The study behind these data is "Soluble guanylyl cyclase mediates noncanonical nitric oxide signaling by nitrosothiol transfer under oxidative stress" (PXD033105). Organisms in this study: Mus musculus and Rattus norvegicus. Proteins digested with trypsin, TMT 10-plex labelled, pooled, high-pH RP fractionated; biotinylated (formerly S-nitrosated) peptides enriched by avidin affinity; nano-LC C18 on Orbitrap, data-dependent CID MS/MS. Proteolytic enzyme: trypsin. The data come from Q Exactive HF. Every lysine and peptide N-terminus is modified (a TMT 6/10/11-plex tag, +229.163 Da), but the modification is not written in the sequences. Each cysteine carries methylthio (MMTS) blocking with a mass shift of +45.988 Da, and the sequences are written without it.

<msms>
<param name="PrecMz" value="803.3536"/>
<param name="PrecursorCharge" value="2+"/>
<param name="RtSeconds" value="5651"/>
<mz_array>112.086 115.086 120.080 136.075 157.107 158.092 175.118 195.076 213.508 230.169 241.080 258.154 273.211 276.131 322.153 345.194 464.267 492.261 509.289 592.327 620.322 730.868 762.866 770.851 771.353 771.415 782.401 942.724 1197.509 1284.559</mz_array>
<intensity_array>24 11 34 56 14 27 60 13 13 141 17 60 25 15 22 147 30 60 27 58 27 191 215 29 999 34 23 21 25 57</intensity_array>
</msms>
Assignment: DFQYNEEEM(+15.99)R, 0.99
Molecular formula: C65[13C]4H101N16[15N]O25S
Calculated monoisotopic mass: 1604.6980 Da
Mass error: -3.3 ppm
Intensity explained: 74%
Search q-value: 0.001
Order not fixed by the main ion series: Y4-E8
Identified fragments:
immonium R-NH3 112.09
immonium F 120.08
immonium Y 136.08
y1-H2O 157.11
y1-NH3 158.09
y1 175.12
cleaved tag 230.17
y2-CH4SO 258.15
y2 322.15
b1 345.19
a2 464.27
b2 492.26
a3 592.33
b3 620.32
precursor-CH4SO++ 771.35
y9-CH4SO 1197.51
b8 1284.56